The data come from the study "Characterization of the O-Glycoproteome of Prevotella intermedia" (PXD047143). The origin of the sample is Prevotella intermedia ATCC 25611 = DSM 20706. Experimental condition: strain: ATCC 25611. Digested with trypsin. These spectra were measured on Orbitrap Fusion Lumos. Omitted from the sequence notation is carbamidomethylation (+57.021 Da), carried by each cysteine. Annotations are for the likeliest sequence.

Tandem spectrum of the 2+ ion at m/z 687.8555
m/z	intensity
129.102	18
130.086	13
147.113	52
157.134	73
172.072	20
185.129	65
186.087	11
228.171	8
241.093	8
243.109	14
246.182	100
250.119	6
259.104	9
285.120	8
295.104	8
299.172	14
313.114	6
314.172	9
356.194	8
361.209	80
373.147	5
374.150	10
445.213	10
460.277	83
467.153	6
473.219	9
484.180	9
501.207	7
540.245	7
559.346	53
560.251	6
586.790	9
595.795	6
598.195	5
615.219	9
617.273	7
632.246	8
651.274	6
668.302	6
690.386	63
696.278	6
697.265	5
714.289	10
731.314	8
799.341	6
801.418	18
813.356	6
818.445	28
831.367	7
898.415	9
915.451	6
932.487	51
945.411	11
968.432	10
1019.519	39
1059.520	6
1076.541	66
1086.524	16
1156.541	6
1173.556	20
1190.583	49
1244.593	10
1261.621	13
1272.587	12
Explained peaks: 147.11: y1 +K, 246.18: y2 +V, 361.21: y3 +D, 460.28: y4 +V, 559.35: y5 +V, 690.39: y6 +M, 818.45: y7 +Q, 932.49: y8 +N, 1019.52: y9 +S, 1076.54: y10 +G, 1190.58: y11 +N, 595.80: y11++, 1261.62: y12 +A, 185.13: b2 +LA, 299.17: b3 +N, 356.19: b4 +G, 129.10: y1-H2O, 130.09: y1-NH3, 228.17: y2-H2O, 801.42: y7-NH3, 1059.52: y10-NH3, 1173.56: y11-NH3, 586.79: y11-H2O++, 1244.59: y12-NH3, 540.25: b6-NH3, 668.30: b7-NH3, 799.34: b8-NH3, 898.42: b9-NH3, 157.13: a2, 172.07: internal-NG, 186.09: internal-AN, 241.09: internal-NGS-H2O, 243.11: internal-NQ, 259.10: internal-NGS, 314.17: internal-VVD, 373.15: internal-NGSN, 374.15: internal-NQM, 445.21: internal-MVVD, 473.22: internal-NQMV
Call: LANGSNQMVVDVK
Confidence: 99%
Molecular formula: C57H99N17O20S
Theoretical neutral mass: 1373.6973 Da
Matched intensity: 85%
Bonds covered: 12 of 12
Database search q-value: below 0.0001
Neutral mass: 1373.696 Da
Order not fixed by the main ion series: none